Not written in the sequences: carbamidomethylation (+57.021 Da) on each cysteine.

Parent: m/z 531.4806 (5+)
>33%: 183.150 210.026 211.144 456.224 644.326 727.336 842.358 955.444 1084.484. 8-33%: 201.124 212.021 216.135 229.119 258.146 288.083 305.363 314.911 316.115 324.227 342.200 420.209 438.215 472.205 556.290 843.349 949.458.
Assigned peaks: y4 456.224 | y7 +GDV 727.336 | y8 +D 842.358 | y9 +L 955.444 | y10 +E 1084.484 | b2 +SK 216.135 | b6 644.326 | b9 +FTG 949.458 | b8-NH3 2+ 438.215 | internal PI-CO 183.150 | internal VE-CO 201.124 | internal PI 211.144 | internal VE 229.119 | internal TGV 258.146 | internal DGD 288.083 | internal GEE 316.115 | internal PIL 324.227 | internal LVE 342.200
Potential peptides:
1. SKGEELFTGVVPILVELDGDVN(deam)GHK [leaning, 70%]
Neutral mass: 2652.367 Da

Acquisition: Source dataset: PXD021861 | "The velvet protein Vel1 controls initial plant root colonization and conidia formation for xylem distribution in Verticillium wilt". Derived from Verticillium dahliae JR2. Proteolytic enzyme: trypsin. MS/MS acquired on Q Exactive HF. Multiply charged fragments may be listed at their singly charged m/z, since the data were charge-deconvoluted.